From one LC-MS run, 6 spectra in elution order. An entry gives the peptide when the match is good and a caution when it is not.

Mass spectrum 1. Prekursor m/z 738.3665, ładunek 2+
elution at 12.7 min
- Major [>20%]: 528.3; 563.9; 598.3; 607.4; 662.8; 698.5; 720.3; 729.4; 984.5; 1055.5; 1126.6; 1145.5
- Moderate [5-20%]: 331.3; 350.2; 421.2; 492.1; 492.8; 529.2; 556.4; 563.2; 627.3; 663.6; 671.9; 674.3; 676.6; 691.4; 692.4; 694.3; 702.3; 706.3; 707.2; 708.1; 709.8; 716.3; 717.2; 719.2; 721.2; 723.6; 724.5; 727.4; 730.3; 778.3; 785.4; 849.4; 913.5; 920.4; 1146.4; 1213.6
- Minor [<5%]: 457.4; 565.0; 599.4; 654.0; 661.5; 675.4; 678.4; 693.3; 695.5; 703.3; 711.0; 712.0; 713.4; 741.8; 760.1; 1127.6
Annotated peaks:
331.3  b1
350.2  y3
421.2  y4
492.1  y5
528.3  a4
556.4  b4
563.2  y6
627.3  b5
691.4  y8
698.5  b6
729.4  p-H2O 2+
778.3  y9
785.4  b7
849.4  y10
913.5  b9
920.4  y11
984.5  b10
1055.5  b11
1126.6  b12
1145.5  y14
1146.4  y14 13C
1213.6  b13
What it could be:
1. [+229.1629]-TPGAAASGAAAASED: secure, 99%
Theoretical neutral mass: 1474.7103 Da; Source protein: Mitochondrial import receptor subunit TOM40 homolog (Tomm40, Q9QYA2); Position in protein: 57-71; Cleavage: one end was not made by the enzyme

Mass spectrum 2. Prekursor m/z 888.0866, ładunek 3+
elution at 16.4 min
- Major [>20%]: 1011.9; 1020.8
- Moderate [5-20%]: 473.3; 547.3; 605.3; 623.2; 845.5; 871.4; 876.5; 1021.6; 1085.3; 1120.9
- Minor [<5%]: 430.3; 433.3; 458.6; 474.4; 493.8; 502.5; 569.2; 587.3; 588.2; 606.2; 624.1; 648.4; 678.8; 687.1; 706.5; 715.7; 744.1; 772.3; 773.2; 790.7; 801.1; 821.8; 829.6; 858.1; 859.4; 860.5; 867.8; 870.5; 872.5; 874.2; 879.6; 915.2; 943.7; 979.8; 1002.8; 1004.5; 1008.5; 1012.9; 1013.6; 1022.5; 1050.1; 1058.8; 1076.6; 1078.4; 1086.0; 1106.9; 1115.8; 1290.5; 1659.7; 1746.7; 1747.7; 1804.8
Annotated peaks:
430.3  y8 2+
473.3  y3-NH3
474.4  y3-NH3 13C
547.3  y4
605.3  b6-H2O
606.2  b6-H2O 13C
623.2  b6
624.1  b6 13C
687.1  y15 2+
801.1  y19 2+
859.4  y8
860.5  y8 13C
915.2  y23 2+
943.7  y24 2+
1011.9  y26-H2O 2+ or y26-NH3 2+
1020.8  y26 2+
1058.8  b28 2+
1085.3  y27 2+
1120.9  y28 2+
1659.7  b22
What it could be:
1. TSSFAEPGGGGGGGGGGPGGSASGPGGTGGGK[+229.1629]: secure, 99%
Theoretical neutral mass: 2661.2218 Da; Source protein: Glycogen synthase kinase-3 alpha (Gsk3a, Q2NL51); Position in protein: 19-50

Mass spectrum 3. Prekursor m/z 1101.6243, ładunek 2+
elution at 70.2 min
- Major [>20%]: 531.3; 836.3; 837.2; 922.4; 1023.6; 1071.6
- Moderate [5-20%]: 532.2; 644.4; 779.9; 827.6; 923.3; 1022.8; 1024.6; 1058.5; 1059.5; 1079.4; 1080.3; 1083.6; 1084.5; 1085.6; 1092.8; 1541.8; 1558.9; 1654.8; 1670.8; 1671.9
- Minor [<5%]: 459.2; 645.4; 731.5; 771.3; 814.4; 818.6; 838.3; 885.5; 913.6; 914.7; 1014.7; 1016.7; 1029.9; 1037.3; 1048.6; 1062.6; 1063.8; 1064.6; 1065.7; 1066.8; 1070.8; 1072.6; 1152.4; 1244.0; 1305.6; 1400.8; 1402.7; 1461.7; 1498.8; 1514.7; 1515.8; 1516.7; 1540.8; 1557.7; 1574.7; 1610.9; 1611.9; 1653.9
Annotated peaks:
531.3  b3
532.2  b3 13C
644.4  b4
645.4  b4 13C
779.9  y12 2+
836.3  y13 2+
922.4  y15 2+
1064.6  y8
1065.7  y8 13C
1305.6  b9-H2O
1540.8  y12-NH3
1654.8  b12-H2O
What it could be:
1. [+229.1629]-EGDLPPLWWHIVTRPR as its M+1 isotope: outside chance, 35%

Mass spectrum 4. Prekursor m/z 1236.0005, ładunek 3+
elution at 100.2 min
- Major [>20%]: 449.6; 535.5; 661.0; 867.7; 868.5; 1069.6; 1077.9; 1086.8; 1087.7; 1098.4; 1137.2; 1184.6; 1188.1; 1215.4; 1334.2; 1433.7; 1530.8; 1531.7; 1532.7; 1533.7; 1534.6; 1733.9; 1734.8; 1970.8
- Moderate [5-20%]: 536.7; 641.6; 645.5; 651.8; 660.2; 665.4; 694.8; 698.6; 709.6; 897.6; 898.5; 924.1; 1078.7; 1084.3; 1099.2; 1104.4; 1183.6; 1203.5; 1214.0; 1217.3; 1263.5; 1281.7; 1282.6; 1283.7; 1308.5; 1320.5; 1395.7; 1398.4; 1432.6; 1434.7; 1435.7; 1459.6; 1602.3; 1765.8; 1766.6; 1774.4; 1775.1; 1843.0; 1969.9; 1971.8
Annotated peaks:
449.6  y5 2+
535.5  y7 2+
641.6  y9 2+
645.5  y3
867.7  y13 2+
897.6  y5
1069.6  y7
1086.8  y17 2+
1098.4  b17 2+
1104.4  y27 3+
1183.6  y19-H2O 2+
1184.6  y8
1281.7  y9
1432.6  b10
1531.7  b11
1733.9  y13
1734.8  y13 13C
1969.9  b15
What it could be:
1. [+229.1629]-YASIC[+125.0477]QQNGIVPIVEPEILPDGDHDLK[+229.1629]R as its M+3 isotope: uncertain, 60%
2. [+229.1629]-YASIC[+125.0477]QQN[+0.9840]GIVPIVEPEILPDGDHDLK[+229.1629]R as its M+2 isotope: outside chance, 30%

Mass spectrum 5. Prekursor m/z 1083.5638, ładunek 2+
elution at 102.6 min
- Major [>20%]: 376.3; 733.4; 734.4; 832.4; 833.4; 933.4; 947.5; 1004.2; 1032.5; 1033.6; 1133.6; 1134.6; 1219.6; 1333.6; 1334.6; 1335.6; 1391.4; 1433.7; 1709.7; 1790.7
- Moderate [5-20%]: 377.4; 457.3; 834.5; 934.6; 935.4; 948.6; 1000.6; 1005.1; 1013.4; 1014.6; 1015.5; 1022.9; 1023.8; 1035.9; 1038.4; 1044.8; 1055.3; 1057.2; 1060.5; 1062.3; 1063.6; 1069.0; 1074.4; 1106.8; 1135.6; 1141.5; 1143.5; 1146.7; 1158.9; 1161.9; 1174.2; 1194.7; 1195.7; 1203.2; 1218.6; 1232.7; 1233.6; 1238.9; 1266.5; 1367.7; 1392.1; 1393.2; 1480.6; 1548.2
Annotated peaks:
376.3  y1
377.4  y1 13C
733.4  y5
832.4  y6
947.5  y7
948.6  y7 13C
1015.5  b6-H2O
1033.6  b6
1074.4  p-H2O 2+
1133.6  y8
1134.6  y8 13C
1219.6  b7
1232.7  y9
1233.6  y9 13C
1333.6  y10
1334.6  b8
1335.6  b8 13C
1433.7  b9
1480.6  y11
1790.7  b13
What it could be:
1. [+229.1629]-N[+0.9840]IC[+125.0477]FTVWDVGGQDK[+229.1629]: uncertain, 55%
2. [+229.1629]-NIC[+125.0477]FTVWDVGGQ[+0.9840]DK[+229.1629]: outside chance, 30%
3. [+229.1629]-NIC[+125.0477]FTVWDVGGQDK[+229.1629] as its M+1 isotope: outside chance, 5%

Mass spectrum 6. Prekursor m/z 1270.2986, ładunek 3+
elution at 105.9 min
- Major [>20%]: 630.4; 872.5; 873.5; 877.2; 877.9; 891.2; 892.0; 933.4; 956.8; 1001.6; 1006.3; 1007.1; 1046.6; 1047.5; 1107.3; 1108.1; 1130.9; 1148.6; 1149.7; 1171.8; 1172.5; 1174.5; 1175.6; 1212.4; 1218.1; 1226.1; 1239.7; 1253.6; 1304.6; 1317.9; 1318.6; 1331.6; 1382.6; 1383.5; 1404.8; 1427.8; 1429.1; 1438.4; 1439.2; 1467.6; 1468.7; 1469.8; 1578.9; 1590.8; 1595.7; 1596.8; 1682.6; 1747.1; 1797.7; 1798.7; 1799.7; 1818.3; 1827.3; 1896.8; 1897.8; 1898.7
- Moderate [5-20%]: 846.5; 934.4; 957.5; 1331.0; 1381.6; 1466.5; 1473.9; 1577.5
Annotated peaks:
630.4  y6 or a2
846.5  y8
872.5  b4
873.5  b4 13C
891.2  b11 2+
933.4  y9
934.4  y9 13C
956.8  b12 2+
1001.6  b5
1006.3  b13 2+
1046.6  y10
1107.3  b15 2+
1148.6  b6
1149.7  b6 13C
1171.8  b16 2+
1174.5  y11
1317.9  b18 2+
1331.0  y23 2+
1381.6  b19 2+
1429.1  b20-H2O 2+
1438.4  b20 2+
1466.5  y13
1468.7  y25 2+
1595.7  y14
1596.8  y14 13C
1797.7  y16
1798.7  y16 13C
1896.8  y17
What it could be:
1. [+229.1629]-AK[+229.1629]VDEFPLC[+125.0477]GHMVSDEYEQLSSEALEAAR as its M+1 isotope: uncertain, 45%
2. [+229.1629]-AK[+229.1629]VDEFPLC[+125.0477]GHMVSDEYEQ[+0.9840]LSSEALEAAR: uncertain, 40%

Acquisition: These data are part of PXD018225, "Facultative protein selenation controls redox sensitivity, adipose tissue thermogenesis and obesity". Species sampled: Mus musculus. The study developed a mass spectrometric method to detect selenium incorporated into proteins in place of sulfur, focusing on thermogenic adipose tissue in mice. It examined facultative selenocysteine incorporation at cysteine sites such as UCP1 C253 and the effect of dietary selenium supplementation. The peptides result from digestion with trypsin. How were the spectra acquired? On LTQ Orbitrap Velos, using CID. Fragment masses are of low resolution, good to about 0.5 m/z.